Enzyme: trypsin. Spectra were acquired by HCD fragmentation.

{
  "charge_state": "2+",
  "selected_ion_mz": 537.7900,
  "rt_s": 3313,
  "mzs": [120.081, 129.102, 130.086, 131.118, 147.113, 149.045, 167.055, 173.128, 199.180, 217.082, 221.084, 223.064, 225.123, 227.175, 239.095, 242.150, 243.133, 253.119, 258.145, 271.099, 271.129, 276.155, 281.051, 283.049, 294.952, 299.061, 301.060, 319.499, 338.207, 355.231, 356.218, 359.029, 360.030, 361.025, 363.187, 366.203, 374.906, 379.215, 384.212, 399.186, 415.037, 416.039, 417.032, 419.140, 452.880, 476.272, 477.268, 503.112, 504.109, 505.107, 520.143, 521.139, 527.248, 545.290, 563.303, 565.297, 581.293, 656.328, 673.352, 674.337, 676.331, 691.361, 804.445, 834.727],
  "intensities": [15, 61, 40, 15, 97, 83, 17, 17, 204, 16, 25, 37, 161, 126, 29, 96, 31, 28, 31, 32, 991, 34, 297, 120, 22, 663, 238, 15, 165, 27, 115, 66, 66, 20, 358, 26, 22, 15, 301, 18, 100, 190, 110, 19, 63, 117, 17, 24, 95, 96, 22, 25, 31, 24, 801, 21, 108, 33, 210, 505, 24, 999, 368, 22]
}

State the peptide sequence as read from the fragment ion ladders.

A neutral mass of 1073.565 Da follows from the precursor at m/z 537.7900 with charge 2+.

y ladder (C-terminus first), start = water + proton (19.018):
y1 147.113: +128.095 = K
y2 276.155: +129.042 = E
y3 363.187: +87.032 = S
y4 476.272: +113.085 = L/I
y5 563.303: +87.031 = S
y6 691.361: +128.058 = Q
y7 804.445: +113.084 = L/I
Between the last y ion and the whole peptide (MH+): 270.13 = possibly N + R (order not shown)

b ladder from the N-terminus, baseline proton = 1.007:
b(n) 271.129: +270.122 = a gap of unknown composition
b(n) 384.212: +113.083 = L/I

The steps fix {270.122}LQSLSEK, where a mass stands for residues that they leave open. L = Leu or Ile.

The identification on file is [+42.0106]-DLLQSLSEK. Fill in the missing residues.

- [+42.0106]-DL: calculated 270.122, observed 270.122
Peptide mass: 1073.560 Da (calculated).

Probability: 0.90
Matched peaks: y1-H2O (129.10); y1-NH3 (130.09); y1 (147.11); int. LL-CO (199.18); int. SE (217.08); int. LL (227.18); int. LQ (242.15); a2 (243.13); b2-H2O (253.12); y2-H2O (258.15); b2 (271.13); y2 (276.16); int. LLQ (355.23); a3 (356.22); y3 (363.19); b3-H2O (366.20); b3 (384.21); y4 (476.27); y5-H2O (545.29); y5 (563.30); b5-H2O (581.29); y6-H2O (673.35); y6-NH3 (674.34); y6 (691.36); y7 (804.45)